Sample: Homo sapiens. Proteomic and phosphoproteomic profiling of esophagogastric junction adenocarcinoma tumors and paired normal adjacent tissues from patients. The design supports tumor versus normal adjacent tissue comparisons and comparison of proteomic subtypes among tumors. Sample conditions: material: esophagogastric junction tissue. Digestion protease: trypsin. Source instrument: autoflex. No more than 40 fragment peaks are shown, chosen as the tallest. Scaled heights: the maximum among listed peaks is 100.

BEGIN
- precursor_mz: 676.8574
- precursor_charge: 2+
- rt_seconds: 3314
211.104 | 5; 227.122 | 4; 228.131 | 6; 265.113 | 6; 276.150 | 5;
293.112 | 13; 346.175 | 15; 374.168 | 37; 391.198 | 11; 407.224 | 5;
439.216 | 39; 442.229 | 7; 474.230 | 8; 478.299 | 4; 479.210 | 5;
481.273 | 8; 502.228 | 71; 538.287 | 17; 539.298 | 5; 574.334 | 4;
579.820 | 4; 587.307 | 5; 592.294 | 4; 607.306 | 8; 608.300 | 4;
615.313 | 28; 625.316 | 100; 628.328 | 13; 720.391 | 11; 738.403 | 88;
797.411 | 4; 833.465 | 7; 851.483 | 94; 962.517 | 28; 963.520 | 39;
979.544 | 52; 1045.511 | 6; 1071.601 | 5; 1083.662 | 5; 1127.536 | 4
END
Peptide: (-18.01)-EYVQLISVYEK
Chance of being right: 75%
Alternative assignments: anything else 25%
Peak labels: 293.112 [int. YE]; 346.175 [a3]; 374.168 [b3]; 391.198 [int. YVQ]; 439.216 [y3]; 474.230 [a4]; 479.210 [int. SVYE]; 481.273 [y8-H2O^2]; 502.228 [b4]; 538.287 [y4]; 607.306 [y5-H2O]; 615.313 [b5]; 625.316 [y5]; 720.391 [y6-H2O]; 738.403 [y6]; 797.411 [b7-H2O]; 833.465 [y7-H2O]; 851.483 [y7]; 962.517 [y8-NH3]; 979.544 [y8]